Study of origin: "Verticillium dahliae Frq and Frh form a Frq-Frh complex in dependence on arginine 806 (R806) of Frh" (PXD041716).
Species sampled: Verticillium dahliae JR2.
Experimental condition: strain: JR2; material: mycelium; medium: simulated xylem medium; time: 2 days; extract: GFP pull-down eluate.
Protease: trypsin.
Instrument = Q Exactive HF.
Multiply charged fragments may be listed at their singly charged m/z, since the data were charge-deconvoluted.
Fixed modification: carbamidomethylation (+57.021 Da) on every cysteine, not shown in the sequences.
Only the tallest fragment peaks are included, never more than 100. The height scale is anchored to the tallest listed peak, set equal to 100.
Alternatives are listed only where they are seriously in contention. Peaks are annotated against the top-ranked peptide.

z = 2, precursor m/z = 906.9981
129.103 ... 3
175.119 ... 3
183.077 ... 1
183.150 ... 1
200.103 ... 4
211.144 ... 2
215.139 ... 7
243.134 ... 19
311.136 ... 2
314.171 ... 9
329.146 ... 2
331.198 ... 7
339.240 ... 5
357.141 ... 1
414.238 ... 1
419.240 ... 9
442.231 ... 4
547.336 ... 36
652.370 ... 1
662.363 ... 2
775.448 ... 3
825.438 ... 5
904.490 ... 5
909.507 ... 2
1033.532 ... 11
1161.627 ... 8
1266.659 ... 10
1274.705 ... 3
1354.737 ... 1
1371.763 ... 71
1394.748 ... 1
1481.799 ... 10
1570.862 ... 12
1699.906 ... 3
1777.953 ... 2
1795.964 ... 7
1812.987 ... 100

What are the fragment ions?
y1 +R (175.119); y3 +PF (419.240); y4 +K (547.336); y5 +D (662.363); y6 +L (775.448); y7 +E (904.490); y8 +E (1033.532); y9 +K (1161.627); y10 +L (1274.705); y11 +P (1371.763); y13 +AQ (1570.862); y14 +E (1699.906); b2 +LE (243.134); b3 +A (314.171); b4 +Q (442.231); b6 +PL (652.370); b8 +KE (909.507); b11 +ELD (1266.659); b12 +K (1394.748); y11-NH3 (1354.737); a2 (215.139); a4 (414.238); parent (1812.987); int PL-CO (183.150); int AQ (200.103); int PL (211.144); int EAQ-H2O (311.136); int EAQ (329.146); int PLK (339.240)

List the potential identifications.
LEAQPLKEELDKPFR [very strong, 99%]

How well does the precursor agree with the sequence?
+1.9 ppm, based on a calculated m/z of 906.9964.

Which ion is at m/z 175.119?
That peak, m/z 175.119, is y1: the last residue (R), charge 1+.

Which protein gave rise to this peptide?
ATP-dependent RNA helicase DOB1 (BJF96_g3877, A0AA44WN79), residues 983 to 997 (shared; other genes: 1).

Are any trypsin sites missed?
1 skipped, after K7.